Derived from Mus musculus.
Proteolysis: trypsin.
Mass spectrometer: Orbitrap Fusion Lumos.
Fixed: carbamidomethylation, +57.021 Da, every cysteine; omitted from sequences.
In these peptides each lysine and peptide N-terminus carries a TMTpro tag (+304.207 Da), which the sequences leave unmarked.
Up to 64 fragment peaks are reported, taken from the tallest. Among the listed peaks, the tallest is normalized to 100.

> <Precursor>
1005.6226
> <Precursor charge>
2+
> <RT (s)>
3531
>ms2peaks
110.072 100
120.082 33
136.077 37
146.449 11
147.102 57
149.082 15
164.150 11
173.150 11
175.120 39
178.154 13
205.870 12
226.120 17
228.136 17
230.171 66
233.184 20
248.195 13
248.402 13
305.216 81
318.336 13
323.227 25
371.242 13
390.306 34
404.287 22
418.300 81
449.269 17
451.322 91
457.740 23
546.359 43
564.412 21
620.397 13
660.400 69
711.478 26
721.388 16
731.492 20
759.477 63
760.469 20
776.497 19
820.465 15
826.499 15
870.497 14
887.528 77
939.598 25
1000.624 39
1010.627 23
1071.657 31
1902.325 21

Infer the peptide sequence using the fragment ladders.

The precursor's neutral mass is 2009.231 Da, given m/z 1005.6226 and charge 2+.

Reading the y ions from the C-terminus, with water plus a proton (19.018) as the start:
y1 451.322: +432.304 = K(+304.21)
y2 564.412: +113.090 = L/I
y3 711.478: +147.066 = F
y4 826.499: +115.021 = D
y5 939.598: +113.099 = L/I
y6 1010.627: +71.029 = A
Step from the final y ion to the whole peptide (MH+): 999.61 = a gap (residues unknown)

Reading the b ions from the N-terminus, with a proton (1.007) as the start:
b1 418.300: +417.293 = L/I with the terminal +304.21
b2 546.359: +128.059 = Q
b3 660.400: +114.041 = N
b4 759.477: +99.077 = V
b5 887.528: +128.051 = Q
b6 1000.624: +113.096 = L/I
b7 1071.657: +71.033 = A

The peptide LQNVQIALDFLK is the match, with a theoretical mass of 2009.217 Da. The mass differences alone cannot distinguish L from I.

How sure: confident, 99%
Matched peaks:
- 451.32: y1+
- 564.41: y2+
- 711.48: y3+
- 826.50: y4+
- 939.60: y5+
- 1010.63: y6+
- 418.30: b1+
- 546.36: b2+
- 660.40: b3+
- 759.48: b4+
- 887.53: b5+
- 1000.62: b6+
- 1071.66: b7+
- 870.50: b5-NH3+
- 390.31: a1+
- 228.14: int(VQ)
- 120.08: imm F
- 305.22: cleaved tag